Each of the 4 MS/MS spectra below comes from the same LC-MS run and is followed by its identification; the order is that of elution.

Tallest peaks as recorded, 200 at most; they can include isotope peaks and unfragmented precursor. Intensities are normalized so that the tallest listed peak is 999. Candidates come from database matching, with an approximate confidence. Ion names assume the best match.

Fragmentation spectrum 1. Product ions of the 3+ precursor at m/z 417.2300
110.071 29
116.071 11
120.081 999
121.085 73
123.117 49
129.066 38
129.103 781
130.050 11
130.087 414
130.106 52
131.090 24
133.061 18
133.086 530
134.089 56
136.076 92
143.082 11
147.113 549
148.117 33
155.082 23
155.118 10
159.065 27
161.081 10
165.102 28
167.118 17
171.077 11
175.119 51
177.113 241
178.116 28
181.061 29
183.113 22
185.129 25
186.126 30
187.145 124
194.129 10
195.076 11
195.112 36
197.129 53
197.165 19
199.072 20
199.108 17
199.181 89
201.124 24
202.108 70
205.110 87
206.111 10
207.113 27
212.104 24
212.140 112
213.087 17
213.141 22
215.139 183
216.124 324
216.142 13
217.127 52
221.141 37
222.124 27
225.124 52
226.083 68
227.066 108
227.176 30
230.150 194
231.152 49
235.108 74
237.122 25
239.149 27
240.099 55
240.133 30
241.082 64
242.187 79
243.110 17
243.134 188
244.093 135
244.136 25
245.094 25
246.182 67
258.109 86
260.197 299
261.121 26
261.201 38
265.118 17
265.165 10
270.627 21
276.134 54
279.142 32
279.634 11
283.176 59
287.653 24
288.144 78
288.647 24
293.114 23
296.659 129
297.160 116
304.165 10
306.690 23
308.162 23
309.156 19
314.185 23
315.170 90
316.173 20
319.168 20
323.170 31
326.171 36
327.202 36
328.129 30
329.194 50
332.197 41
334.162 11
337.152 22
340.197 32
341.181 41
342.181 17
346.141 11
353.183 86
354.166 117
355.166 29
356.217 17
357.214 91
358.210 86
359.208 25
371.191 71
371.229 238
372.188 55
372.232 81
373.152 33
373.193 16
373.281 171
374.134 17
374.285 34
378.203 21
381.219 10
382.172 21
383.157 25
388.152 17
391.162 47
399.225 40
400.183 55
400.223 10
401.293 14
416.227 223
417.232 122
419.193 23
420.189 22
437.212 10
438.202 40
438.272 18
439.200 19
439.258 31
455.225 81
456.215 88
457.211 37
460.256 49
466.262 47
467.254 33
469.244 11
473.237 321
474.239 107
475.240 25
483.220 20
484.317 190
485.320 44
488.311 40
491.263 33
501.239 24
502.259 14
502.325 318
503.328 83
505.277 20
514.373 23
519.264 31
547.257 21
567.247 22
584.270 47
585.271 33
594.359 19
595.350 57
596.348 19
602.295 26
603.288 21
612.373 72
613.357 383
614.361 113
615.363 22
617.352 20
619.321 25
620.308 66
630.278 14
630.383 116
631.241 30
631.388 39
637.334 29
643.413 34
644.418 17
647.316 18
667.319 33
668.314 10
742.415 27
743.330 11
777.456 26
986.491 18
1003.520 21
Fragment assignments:
y1	147.113
y2	260.197
y3	373.281
y3 2+	187.145
y4	502.325
y5	630.383
y6	777.456
b2	230.150
b3	358.210
b4	473.237
b4 2+	237.122
b5	620.308
y1-H2O	129.103
y1-NH3	130.087
y2-H2O	242.187
y4-H2O	484.317
y5-H2O	612.373
y5-NH3	613.357
y5-H2O 2+	306.690
y8-NH3	1003.520
y8-NH3 2+	502.259
b2-H2O	212.140
b3-H2O	340.197
b3-NH3	341.181
b4-H2O	455.225
b4-NH3	456.215
b5-H2O	602.295
parent 3+	417.232
LI-CO internal	199.181
EL-CO internal	215.139
EL-H2O internal	225.124
LI internal	227.176
QE-H2O internal	240.099
EL internal	243.134
QD internal	244.093
QE internal	258.109
FQ internal	276.134
QEL-H2O internal	353.183
ELI internal	356.217
QEL internal	371.191
KQD internal	372.188
QDF internal	391.162
F immonium	120.081
F immonium 13C	121.085
y1-H2O 13C	130.106
y1-NH3 13C	131.090
y1 13C	148.117
b2-H2O 13C	213.141
EL-CO internal 13C	216.142
b2 13C	231.152
EL internal 13C	244.136
QD internal 13C	245.094
y2 13C	261.201
KQD internal 13C	373.193
y3 13C	374.285
b4 13C	474.239
b4 13C2	475.240
y4-H2O 13C	485.320
y4 13C	503.328
y5-NH3 13C	614.361
y5-NH3 13C2	615.363
y5 13C	631.388
Shortlist:
- TKQDFQELIK [0.99]
Calculated mass: 1248.6714 Da
Precursor mass error: -2.6 ppm
Protein: Vacuolar protein sorting-associated protein 33B (VPS33B, Q9H267)
Protein positions: 356-365

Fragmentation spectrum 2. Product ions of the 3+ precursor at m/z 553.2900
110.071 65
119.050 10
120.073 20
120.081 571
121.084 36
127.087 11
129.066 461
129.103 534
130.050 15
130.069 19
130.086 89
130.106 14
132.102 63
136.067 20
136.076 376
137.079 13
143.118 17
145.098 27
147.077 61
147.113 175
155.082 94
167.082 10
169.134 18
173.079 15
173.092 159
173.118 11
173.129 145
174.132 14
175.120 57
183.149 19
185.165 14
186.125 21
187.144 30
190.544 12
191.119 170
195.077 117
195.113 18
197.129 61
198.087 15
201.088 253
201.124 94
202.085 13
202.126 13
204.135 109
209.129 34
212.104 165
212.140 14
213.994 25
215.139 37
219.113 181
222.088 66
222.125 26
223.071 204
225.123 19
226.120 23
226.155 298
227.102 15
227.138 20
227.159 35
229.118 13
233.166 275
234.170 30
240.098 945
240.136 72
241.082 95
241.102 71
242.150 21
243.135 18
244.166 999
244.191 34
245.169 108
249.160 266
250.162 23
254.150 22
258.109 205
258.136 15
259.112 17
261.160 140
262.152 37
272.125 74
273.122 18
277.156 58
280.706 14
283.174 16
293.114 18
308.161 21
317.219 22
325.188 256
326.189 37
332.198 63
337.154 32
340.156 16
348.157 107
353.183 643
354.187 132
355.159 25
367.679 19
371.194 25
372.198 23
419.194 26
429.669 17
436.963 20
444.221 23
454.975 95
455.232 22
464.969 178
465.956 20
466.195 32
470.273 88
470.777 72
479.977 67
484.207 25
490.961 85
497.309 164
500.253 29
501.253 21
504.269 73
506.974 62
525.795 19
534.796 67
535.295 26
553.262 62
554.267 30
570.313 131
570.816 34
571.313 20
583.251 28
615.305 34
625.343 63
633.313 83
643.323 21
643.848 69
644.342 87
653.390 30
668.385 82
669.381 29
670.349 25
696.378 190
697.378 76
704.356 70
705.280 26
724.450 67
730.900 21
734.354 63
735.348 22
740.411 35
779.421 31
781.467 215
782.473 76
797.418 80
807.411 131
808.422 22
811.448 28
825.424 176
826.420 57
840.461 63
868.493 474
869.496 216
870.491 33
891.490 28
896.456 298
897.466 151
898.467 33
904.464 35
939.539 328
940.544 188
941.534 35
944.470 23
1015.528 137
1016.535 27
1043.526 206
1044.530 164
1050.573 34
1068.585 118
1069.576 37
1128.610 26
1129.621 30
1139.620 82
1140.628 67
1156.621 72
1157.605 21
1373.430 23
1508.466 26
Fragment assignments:
y1	147.113
y2	244.166
y5	497.309
y5 2+	249.160
y7	724.450
y8	781.467
y10	939.539
y10 2+	470.273
y11	1068.585
y11 2+	534.796
y12	1139.620
y12 2+	570.313
y13 2+	643.848
b2	258.109
b3	371.194
y1-H2O	129.103
y1-NH3	130.086
y2-H2O	226.155
y2-NH3	227.138
y11-H2O	1050.573
y11-H2O 2+	525.795
b2-H2O	240.098
b2-NH3	241.082
b3-H2O	353.183
b4-H2O	500.253
PG-CO internal	127.087
GA internal	129.066
PG internal	155.082
VP-CO internal	169.134
AE-CO internal	173.092
FA-CO internal	191.119
VP internal	197.129
AE internal	201.088
FA internal	219.113
LF-CO internal	233.166
QL internal	242.150
PGV internal	254.150
LF internal	261.160
AEA internal	272.125
LFA internal	332.198
FAE internal	348.157
SGAR internal	372.198
FAEA internal	419.194
F immonium	120.081
F immonium 13C	121.084
GA internal 13C	130.069
y2-H2O 13C	227.159
LF-CO internal 13C	234.170
b2-H2O 13C	241.102
y2 13C	245.169
b2 13C	259.112
b3-H2O 13C	354.187
y10 2+ 13C	470.777
b4-H2O 13C	501.253
y11 2+ 13C	535.295
y12 2+ 13C	570.816
y12 2+ 13C2	571.313
y8 13C	782.473
y10 13C	940.544
y12 13C	1140.628
Shortlist:
- EQLFAEASGARPGVPK selected as M+1 [0.90]
Calculated mass: 1655.8631 Da
Protein: von Willebrand factor A domain-containing protein 1 (VWA1, Q6PCB0)
Protein positions: 122-137

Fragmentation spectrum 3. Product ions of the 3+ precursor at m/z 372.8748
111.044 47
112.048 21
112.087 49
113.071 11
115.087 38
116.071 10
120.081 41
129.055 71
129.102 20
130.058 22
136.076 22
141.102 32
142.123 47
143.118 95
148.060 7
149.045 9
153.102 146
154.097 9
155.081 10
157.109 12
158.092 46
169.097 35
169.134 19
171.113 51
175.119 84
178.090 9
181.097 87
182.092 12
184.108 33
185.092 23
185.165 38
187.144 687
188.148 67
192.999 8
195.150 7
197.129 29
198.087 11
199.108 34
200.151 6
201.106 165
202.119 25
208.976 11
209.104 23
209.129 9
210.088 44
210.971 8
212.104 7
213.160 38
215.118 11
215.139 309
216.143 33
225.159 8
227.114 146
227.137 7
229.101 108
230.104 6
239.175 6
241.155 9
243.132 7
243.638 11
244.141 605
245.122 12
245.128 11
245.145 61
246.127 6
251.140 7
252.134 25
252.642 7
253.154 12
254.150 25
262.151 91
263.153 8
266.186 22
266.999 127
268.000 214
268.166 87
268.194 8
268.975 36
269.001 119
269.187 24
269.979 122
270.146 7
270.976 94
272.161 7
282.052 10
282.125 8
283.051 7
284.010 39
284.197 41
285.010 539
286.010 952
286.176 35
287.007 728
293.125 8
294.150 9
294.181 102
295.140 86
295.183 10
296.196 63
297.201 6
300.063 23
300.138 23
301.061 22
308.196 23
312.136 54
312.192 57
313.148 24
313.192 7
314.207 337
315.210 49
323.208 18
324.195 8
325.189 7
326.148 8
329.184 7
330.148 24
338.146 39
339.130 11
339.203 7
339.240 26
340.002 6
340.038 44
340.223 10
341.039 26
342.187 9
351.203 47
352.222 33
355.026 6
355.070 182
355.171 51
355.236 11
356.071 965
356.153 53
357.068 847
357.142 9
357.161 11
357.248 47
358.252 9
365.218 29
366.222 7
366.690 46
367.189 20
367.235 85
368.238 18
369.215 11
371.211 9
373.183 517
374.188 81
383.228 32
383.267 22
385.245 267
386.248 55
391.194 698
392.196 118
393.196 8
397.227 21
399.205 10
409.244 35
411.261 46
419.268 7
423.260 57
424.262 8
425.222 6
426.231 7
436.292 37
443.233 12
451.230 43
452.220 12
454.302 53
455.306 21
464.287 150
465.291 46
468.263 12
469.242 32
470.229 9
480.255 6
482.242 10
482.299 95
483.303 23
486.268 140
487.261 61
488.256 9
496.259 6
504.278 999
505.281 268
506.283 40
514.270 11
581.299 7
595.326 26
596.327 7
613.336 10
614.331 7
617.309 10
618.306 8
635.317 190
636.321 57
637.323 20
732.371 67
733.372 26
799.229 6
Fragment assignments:
y1	175.119
y2	262.151
y3	391.194
y4	504.278
y4 2+	252.642
y5	635.317
y6	732.371
y6 2+	366.690
b2	215.139
b3	314.207
b4	385.245
b5	482.299
b6	613.336
y1-H2O	157.109
y1-NH3	158.092
y2-H2O	244.141
y2-NH3	245.122
y3-H2O	373.183
y4-H2O	486.268
y4-H2O 2+	243.638
y5-H2O	617.309
y8-NH3 2+	443.233
b2-H2O	197.129
b3-H2O	296.196
b4-H2O	367.235
b5-H2O	464.287
b6-H2O	595.326
a2	187.144
a4	357.248
a5	454.302
VAP internal	268.166
IVA internal	284.197
APM internal	300.138
PML internal	342.187
VAPM internal	399.205
R-NH3 immonium	112.087
a2 13C	188.148
b2 13C	216.143
y2-H2O 13C	245.145
y2 13C	263.153
b3-H2O 13C	297.201
b3 13C	315.210
a4 13C	358.252
y6 2+ 13C	367.189
b4-H2O 13C	368.238
y3-H2O 13C	374.188
b4 13C	386.248
y3 13C	392.196
y3 13C2	393.196
a5 13C	455.306
b5-H2O 13C	465.291
b5 13C	483.303
y4 13C	505.281
y4 13C2	506.283
b6-H2O 13C	596.327
y5 13C	636.321
y5 13C2	637.323
y6 13C	733.372
Shortlist:
- TIVAPMLESR [0.99]
Calculated mass: 1115.6009 Da
Precursor mass error: +1.5 ppm
Protein: Procollagen galactosyltransferase 2 (COLGALT2, Q8IYK4)
Protein positions: 187-196

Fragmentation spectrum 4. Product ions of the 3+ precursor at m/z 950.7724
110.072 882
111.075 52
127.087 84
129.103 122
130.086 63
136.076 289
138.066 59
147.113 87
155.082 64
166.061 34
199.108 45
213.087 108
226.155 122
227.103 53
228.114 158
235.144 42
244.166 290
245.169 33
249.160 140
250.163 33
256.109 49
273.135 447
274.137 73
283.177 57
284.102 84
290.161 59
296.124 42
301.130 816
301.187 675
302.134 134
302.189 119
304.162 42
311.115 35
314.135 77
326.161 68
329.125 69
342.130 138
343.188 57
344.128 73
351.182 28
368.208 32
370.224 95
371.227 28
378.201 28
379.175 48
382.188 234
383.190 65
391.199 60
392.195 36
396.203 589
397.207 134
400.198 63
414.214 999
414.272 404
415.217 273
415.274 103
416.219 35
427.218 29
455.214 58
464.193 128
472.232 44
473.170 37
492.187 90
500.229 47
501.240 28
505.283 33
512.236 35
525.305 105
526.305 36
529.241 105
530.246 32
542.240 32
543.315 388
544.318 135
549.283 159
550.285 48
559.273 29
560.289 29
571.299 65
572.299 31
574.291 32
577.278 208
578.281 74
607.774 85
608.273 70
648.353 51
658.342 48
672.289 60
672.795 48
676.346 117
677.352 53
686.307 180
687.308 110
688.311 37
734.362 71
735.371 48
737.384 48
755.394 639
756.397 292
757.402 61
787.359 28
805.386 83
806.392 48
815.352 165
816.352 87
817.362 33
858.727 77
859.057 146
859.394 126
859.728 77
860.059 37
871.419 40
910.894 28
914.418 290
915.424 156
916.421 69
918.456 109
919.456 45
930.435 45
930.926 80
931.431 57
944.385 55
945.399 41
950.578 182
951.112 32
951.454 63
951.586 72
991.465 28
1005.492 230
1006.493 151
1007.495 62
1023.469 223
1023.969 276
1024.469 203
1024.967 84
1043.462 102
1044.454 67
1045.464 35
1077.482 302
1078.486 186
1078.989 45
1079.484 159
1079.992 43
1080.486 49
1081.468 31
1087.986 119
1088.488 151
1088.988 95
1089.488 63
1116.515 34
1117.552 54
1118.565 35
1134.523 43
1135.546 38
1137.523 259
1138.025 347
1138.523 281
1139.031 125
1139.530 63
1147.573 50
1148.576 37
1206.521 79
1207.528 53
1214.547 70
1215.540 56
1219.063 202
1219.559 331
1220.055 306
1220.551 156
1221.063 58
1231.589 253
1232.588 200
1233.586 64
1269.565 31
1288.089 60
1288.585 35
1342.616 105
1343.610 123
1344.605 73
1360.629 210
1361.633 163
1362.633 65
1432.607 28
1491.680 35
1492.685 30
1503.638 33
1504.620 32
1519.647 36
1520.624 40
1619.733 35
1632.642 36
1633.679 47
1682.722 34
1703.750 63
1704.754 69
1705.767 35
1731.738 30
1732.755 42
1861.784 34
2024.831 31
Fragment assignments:
y1	147.113
y2	244.166
y3	301.187
y4	414.272
y5	543.315
y6	658.342
y7	755.394
y7 2+	378.201
y8	918.456
y9	1005.492
y10	1134.523
y11	1231.589
y12	1360.629
y15	1703.750
y16 2+	930.435
y17 2+	1023.469
y18 2+	1087.986
y19 2+	1137.523
y20 2+	1219.063
y21 3+	858.727
b3	414.214
b4	577.278
b5	676.346
b6	805.386
b7	991.465
b8	1147.573
b8 2+	574.291
b12	1619.733
y1-H2O	129.103
y1-NH3	130.086
y2-H2O	226.155
y3-H2O	283.177
y5-H2O	525.305
y7-H2O	737.384
y10-H2O	1116.515
y12-H2O	1342.616
y12-NH3	1343.610
b3-H2O	396.203
b14-H2O 2+	914.418
a2	249.160
a4	549.283
a5	648.353
GP-CO internal	127.087
GP internal	155.082
EP-CO internal	199.108
PD internal	213.087
EP internal	227.103
YH-CO internal	273.135
PES-H2O internal	296.124
YH internal	301.130
PES internal	314.135
DEP internal	342.130
WR internal	343.188
PMD internal	344.128
EIGP internal	397.207
HYV internal	400.198
PDEI internal	455.214
YHY internal	464.193
EWR internal	472.232
PMDE internal	473.170
RPMD internal	500.229
PDEIG internal	512.236
HYVE internal	529.241
VEWR internal	571.299
H immonium	110.072
Y immonium	136.076
H immonium 13C	111.075
y2 13C	245.169
a2 13C	250.163
YH-CO internal 13C	274.137
YH internal 13C	302.134
y3 13C	302.189
b3 13C	415.217
y4 13C	415.274
b3 13C2	416.219
y5-H2O 13C	526.305
HYVE internal 13C	530.246
y5 13C	544.318
a4 13C	550.285
VEWR internal 13C	572.299
b4 13C	578.281
b5 13C	677.352
y7 13C	756.397
y7 13C2	757.402
b6 13C	806.392
y21 3+ 13C	859.057
y21 3+ 13C2	859.394
y21 3+ 13C3	859.728
y8 13C	919.456
y9 13C	1006.493
y9 13C2	1007.495
y17 2+ 13C	1023.969
y17 2+ 13C2	1024.469
y17 2+ 13C3	1024.967
y18 2+ 13C	1088.488
y18 2+ 13C2	1088.988
y18 2+ 13C3	1089.488
y19 2+ 13C	1138.025
y19 2+ 13C2	1138.523
y19 2+ 13C3	1139.031
b8 13C	1148.576
y20 2+ 13C	1219.559
y20 2+ 13C2	1220.055
y20 2+ 13C3	1220.551
y11 13C	1232.588
y11 13C2	1233.586
y12-NH3 13C	1344.605
y12 13C	1361.633
y12 13C2	1362.633
y15 13C	1704.754
y15 13C2	1705.767
Shortlist:
- LYHYVEWRPMDEPESYPDEIGPK [0.99]
Calculated mass: 2849.3007 Da
Precursor mass error: -1.9 ppm
Protein: Procollagen galactosyltransferase 2 (COLGALT2, Q8IYK4)
Protein positions: 112-134

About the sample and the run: The material is from Homo sapiens. The digest was prepared with trypsin. For these spectra the fragmentation method was HCD.